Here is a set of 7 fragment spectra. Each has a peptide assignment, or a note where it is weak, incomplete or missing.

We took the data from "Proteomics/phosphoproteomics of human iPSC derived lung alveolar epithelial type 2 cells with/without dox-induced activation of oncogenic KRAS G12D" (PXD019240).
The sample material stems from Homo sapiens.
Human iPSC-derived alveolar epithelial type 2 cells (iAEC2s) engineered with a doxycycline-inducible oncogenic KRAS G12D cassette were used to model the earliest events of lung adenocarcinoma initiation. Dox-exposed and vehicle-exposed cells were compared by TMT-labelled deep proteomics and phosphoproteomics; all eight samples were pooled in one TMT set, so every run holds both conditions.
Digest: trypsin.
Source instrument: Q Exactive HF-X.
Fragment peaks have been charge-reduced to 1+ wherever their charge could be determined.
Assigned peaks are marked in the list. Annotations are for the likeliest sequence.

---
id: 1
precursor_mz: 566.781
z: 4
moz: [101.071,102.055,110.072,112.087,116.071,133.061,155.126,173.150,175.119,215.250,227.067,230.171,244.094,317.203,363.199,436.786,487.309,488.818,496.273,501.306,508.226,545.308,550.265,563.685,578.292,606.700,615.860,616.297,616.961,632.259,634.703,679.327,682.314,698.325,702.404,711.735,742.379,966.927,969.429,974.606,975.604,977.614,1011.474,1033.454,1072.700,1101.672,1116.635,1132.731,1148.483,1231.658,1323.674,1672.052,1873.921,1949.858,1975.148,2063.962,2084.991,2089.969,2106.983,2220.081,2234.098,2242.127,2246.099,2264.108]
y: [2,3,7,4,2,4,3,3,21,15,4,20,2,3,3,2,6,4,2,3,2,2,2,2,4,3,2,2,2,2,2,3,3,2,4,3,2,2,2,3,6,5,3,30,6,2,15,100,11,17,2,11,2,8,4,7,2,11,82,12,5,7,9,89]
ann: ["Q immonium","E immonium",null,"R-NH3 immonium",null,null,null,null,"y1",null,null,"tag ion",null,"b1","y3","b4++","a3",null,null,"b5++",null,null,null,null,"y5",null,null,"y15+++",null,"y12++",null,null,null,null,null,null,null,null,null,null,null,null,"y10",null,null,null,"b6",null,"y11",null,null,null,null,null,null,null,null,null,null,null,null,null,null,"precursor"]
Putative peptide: [+229.1629]-STPK[+229.1629]EDDSSASTSQSTR and a sodium ion in place of a proton (+21.982 Da), position not fixed by the fragments
Posterior probability: 0.40

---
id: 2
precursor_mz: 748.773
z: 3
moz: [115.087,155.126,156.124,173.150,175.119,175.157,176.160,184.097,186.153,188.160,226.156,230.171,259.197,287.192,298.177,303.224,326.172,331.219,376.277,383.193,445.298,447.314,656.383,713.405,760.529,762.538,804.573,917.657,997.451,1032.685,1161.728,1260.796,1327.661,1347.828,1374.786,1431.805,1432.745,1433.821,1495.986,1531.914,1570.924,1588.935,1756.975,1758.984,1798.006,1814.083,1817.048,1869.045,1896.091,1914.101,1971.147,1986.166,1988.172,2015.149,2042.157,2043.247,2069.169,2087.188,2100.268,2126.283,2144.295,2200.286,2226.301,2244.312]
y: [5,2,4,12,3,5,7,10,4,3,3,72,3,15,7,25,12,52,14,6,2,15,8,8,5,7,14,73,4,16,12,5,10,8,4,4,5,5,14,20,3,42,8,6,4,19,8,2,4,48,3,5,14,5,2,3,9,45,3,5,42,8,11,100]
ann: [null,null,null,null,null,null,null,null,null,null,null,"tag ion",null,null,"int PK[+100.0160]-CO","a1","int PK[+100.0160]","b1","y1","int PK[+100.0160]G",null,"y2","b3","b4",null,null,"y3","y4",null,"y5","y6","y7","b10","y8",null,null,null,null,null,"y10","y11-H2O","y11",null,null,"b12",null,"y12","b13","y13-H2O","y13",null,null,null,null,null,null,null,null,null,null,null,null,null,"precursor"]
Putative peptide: [+229.1629]-TPK[+100.0160]GPSSVEDIK[+229.1629]AK[+229.1629]
Posterior probability: 0.90
Molecular formula: C91[13C]12H173N20[15N]3O31 | Bond coverage: 12 of 13

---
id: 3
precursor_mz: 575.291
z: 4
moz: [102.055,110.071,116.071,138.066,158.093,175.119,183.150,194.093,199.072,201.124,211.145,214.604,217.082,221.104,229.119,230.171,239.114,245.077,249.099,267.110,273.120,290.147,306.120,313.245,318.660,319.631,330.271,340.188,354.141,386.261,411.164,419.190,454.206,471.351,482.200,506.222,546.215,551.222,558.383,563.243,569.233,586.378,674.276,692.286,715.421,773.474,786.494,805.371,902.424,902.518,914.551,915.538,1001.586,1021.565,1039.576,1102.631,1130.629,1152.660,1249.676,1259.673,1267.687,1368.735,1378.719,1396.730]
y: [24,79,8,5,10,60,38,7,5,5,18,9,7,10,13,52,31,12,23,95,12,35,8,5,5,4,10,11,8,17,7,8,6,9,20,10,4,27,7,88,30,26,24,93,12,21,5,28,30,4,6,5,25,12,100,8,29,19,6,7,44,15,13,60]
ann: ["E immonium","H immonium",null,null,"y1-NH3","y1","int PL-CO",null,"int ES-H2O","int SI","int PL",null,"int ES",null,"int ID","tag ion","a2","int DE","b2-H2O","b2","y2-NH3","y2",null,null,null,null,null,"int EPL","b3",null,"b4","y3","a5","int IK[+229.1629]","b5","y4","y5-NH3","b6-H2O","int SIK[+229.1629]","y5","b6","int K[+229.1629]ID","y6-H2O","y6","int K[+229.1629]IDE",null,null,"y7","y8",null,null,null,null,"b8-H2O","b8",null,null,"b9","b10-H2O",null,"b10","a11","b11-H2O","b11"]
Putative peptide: HESGASIK[+229.1629]IDEPLEGSEDR
Posterior probability: 0.99
Molecular formula: C93[13C]4H157N26[15N]O37 | Bond coverage: 16 of 18

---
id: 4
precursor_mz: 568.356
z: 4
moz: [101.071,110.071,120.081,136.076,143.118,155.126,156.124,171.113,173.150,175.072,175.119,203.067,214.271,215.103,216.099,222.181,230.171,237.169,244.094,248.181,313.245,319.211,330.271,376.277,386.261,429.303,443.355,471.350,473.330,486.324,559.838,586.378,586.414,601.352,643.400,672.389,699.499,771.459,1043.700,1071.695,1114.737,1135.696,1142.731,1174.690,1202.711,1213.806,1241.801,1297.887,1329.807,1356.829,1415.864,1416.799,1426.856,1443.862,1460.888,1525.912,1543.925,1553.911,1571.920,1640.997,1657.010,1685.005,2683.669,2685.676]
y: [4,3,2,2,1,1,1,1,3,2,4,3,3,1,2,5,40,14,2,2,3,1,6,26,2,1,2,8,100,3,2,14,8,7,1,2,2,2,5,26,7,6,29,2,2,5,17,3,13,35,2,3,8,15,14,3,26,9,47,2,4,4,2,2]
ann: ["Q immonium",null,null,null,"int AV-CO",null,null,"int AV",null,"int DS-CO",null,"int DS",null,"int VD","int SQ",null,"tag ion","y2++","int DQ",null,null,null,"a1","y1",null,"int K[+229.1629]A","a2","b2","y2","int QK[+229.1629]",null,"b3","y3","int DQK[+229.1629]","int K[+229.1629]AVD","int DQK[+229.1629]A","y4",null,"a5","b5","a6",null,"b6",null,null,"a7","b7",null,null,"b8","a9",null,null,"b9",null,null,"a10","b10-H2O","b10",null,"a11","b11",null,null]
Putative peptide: K[+229.1629]IDQK[+229.1629]AVDSQILPK[+229.1629]
Posterior probability: 0.98
Molecular formula: C94[13C]12H183N22[15N]3O28 | Bond coverage: 11 of 13

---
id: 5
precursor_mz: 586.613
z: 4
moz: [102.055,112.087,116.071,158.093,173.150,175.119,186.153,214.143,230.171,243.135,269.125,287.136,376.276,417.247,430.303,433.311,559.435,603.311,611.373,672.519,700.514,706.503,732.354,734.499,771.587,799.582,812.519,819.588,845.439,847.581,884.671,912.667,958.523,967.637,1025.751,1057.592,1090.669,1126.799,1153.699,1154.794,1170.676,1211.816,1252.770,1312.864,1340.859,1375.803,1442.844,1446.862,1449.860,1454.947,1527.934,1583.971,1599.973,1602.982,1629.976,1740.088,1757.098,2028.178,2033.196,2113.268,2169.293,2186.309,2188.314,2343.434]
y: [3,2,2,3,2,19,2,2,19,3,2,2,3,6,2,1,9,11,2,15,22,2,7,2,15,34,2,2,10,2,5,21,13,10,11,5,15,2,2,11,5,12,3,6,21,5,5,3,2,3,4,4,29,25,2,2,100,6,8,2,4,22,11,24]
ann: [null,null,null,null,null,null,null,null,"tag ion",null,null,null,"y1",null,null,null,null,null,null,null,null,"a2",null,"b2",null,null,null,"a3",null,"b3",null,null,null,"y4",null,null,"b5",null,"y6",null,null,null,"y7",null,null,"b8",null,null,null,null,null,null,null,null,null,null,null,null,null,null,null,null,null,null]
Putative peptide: [+229.1629]-FK[+229.1629]LQDVADSFK[+229.1629]K[+229.1629] with an M+1 precursor
Posterior probability: 0.90
Molecular formula: C98[13C]16H184N20[15N]4O27 | Bond coverage: 6 of 11

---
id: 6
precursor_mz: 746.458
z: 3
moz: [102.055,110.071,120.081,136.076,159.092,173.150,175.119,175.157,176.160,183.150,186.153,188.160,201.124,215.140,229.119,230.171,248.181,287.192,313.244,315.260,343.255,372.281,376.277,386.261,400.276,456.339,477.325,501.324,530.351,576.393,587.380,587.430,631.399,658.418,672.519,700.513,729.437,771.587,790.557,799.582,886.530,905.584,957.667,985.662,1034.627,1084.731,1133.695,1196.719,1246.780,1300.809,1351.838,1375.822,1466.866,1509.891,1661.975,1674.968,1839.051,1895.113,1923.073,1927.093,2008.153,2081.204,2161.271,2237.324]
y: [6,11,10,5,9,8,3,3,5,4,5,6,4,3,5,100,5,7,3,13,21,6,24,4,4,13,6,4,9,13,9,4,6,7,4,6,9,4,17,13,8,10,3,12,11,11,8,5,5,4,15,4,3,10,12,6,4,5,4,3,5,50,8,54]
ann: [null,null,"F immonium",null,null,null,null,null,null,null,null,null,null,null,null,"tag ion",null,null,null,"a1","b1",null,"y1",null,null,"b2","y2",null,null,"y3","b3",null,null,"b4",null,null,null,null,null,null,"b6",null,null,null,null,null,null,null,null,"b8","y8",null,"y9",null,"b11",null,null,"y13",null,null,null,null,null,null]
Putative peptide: [+229.1629]-ILMAIN[+0.9840]GK[+229.1629]VFDVTK[+229.1629]
Posterior probability: 0.99
Molecular formula: C95[13C]12H180N19[15N]3O26S | Bond coverage: 10 of 13

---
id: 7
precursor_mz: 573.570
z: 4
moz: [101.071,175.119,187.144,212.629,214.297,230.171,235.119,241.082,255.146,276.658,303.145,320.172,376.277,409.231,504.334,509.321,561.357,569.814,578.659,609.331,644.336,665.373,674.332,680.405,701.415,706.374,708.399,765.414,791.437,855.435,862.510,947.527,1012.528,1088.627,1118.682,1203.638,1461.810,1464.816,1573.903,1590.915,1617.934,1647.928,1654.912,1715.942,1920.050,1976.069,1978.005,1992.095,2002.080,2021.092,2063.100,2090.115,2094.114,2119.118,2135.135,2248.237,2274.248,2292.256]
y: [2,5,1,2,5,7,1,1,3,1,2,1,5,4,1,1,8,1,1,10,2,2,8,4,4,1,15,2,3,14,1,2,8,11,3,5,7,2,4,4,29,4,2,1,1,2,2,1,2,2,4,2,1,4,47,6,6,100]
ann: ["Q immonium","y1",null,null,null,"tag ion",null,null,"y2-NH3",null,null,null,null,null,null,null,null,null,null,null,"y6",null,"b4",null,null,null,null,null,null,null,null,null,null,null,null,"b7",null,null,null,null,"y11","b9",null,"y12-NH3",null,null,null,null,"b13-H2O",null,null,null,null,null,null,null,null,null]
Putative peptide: [+229.1629]-SNQN[+0.9840]GK[+229.1629]DSK[+229.1629]PSSTPR
Posterior probability: 0.65